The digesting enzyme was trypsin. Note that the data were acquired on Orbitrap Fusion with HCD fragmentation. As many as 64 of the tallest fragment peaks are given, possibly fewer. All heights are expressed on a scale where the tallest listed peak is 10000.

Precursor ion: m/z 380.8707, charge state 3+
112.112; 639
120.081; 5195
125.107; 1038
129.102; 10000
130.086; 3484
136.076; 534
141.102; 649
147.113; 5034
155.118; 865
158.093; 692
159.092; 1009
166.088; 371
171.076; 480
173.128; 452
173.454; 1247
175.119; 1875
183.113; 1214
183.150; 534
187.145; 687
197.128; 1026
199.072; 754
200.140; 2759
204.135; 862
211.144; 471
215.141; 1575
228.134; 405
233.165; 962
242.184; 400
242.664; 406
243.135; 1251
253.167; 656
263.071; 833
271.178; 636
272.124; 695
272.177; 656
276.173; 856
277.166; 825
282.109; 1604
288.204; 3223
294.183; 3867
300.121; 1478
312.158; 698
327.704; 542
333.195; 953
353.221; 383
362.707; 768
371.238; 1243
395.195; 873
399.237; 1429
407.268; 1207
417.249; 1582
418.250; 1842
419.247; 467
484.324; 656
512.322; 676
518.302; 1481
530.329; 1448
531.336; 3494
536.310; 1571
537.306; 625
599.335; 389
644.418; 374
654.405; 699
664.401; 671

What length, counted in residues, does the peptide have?
Peptide length = 9 residues.

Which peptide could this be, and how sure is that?
- M[+15.9949]DTLKELFK, very strong

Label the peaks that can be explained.
129.10  y1-H2O
120.08  imm. F
147.11  y1
294.18  y2
130.09  y1-NH3
536.31  y4
518.30  y4-H2O
300.12  b3-CH4SO
407.27  y3
204.14  y3^2+
276.17  y2-H2O
263.07  b2
199.07  b2-CH4SO
664.40  y5